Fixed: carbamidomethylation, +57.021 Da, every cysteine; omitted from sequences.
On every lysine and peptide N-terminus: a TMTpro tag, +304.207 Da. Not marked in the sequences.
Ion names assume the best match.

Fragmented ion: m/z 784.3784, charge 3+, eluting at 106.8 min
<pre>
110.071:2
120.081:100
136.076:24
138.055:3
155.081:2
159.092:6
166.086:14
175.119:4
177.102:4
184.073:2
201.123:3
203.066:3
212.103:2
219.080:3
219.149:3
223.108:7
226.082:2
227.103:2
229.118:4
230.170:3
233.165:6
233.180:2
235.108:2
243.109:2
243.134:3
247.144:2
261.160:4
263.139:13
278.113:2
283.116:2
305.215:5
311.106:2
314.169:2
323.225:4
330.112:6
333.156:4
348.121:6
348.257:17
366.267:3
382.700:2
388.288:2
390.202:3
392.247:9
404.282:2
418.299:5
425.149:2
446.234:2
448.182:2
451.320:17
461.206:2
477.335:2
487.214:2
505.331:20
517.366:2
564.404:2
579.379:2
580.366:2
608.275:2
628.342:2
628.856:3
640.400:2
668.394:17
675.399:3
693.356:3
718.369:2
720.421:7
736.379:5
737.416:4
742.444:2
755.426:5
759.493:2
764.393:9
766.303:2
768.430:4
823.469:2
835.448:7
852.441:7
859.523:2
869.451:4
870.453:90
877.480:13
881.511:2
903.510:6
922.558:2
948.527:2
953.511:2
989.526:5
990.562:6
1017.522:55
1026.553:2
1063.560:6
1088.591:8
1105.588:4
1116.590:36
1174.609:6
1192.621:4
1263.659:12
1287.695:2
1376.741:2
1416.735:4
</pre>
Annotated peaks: 166.086 -> y(1), 223.108 -> y(2), 392.247 -> b(1), 505.331 -> b(2), 668.394 -> b(3), 755.426 -> b(4), 870.453 -> b(5), 1017.522 -> b(6), 1116.590 -> b(7), 1263.659 -> b(8), 1376.741 -> b(9), 333.156 -> y(3)-18, 448.182 -> y(4)-17, 737.416 -> b(4)-18, 852.441 -> b(5)-18, 477.335 -> a(2), 640.400 -> a(3), 989.526 -> a(6), 1088.591 -> a(7), 203.066 -> internal SD, 219.080 -> internal AM(ox), 219.149 -> internal FV-28, 233.165 -> internal FL-28, 243.109 -> internal NQ, 243.134 -> internal LE, 247.144 -> internal FV, 261.160 -> internal FL, 278.113 -> internal YN, 311.106 -> internal M(ox)Y, 314.169 -> internal LEA, 330.112 -> internal EAM(ox)-18, 348.121 -> internal EAM(ox), 390.202 -> internal FLE, 425.149 -> internal M(ox)YN, 461.206 -> internal LEAM(ox), 120.081 -> imm(F), 136.076 -> imm(Y), 305.215 -> tag ion
Peptide call: SIYSDFVFLEAM(ox)YNQGF
Confidence: secure
Calculated mass: 2350.1152 Da; Bonds covered: 11 of 16; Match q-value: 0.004; Observed mass: 2350.113 Da; Termini: one end was not made by the enzyme; Stretches of unproven order: E10-Q15

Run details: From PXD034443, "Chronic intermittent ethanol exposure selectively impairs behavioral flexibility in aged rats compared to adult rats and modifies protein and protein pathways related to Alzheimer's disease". Organism: Rattus norvegicus. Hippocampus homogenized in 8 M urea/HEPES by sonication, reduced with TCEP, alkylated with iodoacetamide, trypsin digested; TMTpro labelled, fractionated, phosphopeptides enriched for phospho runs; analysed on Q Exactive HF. Proteolysis was carried out with trypsin. The spectra were recorded on Q Exactive HF.